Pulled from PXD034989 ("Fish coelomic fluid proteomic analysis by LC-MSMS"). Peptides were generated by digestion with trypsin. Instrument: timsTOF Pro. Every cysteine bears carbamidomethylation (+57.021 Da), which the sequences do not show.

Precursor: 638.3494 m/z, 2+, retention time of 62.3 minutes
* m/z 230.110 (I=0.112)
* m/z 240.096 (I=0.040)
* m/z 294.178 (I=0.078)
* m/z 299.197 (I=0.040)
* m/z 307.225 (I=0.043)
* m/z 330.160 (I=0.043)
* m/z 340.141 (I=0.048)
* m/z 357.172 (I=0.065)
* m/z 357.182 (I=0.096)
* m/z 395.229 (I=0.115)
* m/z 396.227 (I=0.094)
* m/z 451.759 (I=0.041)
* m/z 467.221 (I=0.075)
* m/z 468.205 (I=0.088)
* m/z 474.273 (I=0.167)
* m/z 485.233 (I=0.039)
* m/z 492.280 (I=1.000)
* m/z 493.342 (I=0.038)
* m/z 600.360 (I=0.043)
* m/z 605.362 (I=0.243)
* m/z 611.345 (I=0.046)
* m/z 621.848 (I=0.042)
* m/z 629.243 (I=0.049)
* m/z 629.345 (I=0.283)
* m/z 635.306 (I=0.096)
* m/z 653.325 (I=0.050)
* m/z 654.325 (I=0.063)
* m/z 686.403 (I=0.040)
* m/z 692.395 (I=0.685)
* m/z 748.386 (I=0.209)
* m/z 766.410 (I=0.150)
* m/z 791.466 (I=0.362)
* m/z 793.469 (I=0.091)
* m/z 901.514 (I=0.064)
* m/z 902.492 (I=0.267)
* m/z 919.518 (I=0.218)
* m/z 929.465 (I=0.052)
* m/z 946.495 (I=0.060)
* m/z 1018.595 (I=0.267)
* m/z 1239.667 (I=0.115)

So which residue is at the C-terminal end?
Lysine [K].

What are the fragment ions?
y2 +FK 294.18 | y3 +T 395.23 | y4 +P 492.28 | y5 +L 605.36 | y6 +S 692.40 | y7 +V 791.47 | y8 +Q 919.52 | y9 +V 1018.60 | b3 +QEV 357.18 | b4 +Q 485.23 | y4-18 474.27 | y8-18 901.51 | y8-17 902.49 | y8-17^2 451.76 | b2-18 240.10 | b4-18 467.22 | b4-17 468.21 | b6-18 653.33 | b7-18 766.41 | a2 230.11 | parent-18^2 629.35

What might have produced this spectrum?
1. QEVQVSLPTFK	99%

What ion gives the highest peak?
The ion observed at m/z 492.280 is y4. It represents the last 4 residues (PTFK), charge 1+.